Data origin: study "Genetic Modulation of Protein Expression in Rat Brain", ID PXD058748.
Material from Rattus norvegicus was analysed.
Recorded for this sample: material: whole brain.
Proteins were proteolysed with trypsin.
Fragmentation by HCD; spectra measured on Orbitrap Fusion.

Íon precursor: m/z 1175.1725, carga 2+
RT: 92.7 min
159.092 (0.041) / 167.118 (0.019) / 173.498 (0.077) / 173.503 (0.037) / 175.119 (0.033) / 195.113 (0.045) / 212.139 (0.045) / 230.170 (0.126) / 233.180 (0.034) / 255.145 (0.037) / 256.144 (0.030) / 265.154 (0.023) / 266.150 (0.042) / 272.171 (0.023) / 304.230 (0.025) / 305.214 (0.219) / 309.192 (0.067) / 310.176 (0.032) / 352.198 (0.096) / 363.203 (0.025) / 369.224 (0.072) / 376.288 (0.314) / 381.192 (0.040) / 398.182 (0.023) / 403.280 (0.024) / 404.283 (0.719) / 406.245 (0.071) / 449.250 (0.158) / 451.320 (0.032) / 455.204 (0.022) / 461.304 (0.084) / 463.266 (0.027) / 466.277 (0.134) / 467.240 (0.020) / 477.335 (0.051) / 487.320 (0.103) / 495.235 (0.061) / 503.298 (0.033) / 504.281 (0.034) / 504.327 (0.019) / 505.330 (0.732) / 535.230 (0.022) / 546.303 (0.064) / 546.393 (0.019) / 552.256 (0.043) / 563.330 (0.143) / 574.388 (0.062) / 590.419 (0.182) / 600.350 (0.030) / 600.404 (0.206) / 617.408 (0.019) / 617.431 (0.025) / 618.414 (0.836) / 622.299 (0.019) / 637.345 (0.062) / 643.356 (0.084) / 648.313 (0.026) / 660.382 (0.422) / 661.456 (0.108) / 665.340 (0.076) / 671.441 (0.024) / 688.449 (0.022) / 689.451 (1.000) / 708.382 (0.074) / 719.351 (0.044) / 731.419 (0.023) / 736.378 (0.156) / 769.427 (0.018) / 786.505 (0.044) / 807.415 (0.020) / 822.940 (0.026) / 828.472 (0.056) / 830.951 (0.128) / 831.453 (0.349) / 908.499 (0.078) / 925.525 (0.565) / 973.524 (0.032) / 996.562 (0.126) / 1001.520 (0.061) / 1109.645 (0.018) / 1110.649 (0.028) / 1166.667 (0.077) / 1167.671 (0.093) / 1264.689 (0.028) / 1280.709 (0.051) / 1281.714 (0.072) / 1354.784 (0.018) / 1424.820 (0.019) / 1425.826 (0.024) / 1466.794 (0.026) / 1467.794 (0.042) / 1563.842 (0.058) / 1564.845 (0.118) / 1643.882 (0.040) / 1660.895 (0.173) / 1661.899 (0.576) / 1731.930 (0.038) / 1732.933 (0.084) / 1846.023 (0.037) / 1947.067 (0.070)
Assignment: [TMTpro]-VTLAPPWNGLAPPAPPPPPR (99%)
Calculated monoisotopic mass: 2348.3330 Da
Precursor mass error: -1.1 ppm
Bonds covered: 19 of 19
Measured neutral mass: 2348.330 Da
Peak identities: Imm-W = 159.092, int(PP-CO) = 167.118, y_1 = 175.119, int(PP) = 195.113, y_2-NH3 = 255.145, int(APP) = 266.150, y_2 = 272.171, intact tag = 305.214, y_3-NH3 = 352.198, int(PPAP) = 363.203, y_3 = 369.224, a_1 = 376.288, int(PPW) = 381.192, int(PWN) = 398.182, b_1 = 404.283, y_4-NH3 = 449.250, int(PWNG) = 455.204, y_4 = 466.277, a_2 = 477.335, b_2-H2O = 487.320, int(PPWN) = 495.235, b_2 = 505.330, y_5-NH3 = 546.303, int(PPWNG) = 552.256, y_5 = 563.330, a_3 = 590.419, b_3-H2O = 600.404, b_3 = 618.414, y_6-NH3 = 643.356, y_6 = 660.382, a_4 = 661.456, int(PPWNGL) = 665.340, b_4-H2O = 671.441, b_4 = 689.451, y_7 = 731.419, b_5 = 786.505, y_8 = 828.472, y_16^2+ = 830.951, y_9-NH3 = 908.499, y_9 = 925.525, y_10 = 996.562, y_11 = 1109.645, y_12 = 1166.667, y_12 isotope = 1167.671, y_13 = 1280.709, y_13 isotope = 1281.714, b_11 = 1424.820, b_11 isotope = 1425.826, y_14 = 1466.794, y_14 isotope = 1467.794, y_15 = 1563.842, y_16-NH3 = 1643.882, y_16 = 1660.895, y_17 = 1731.930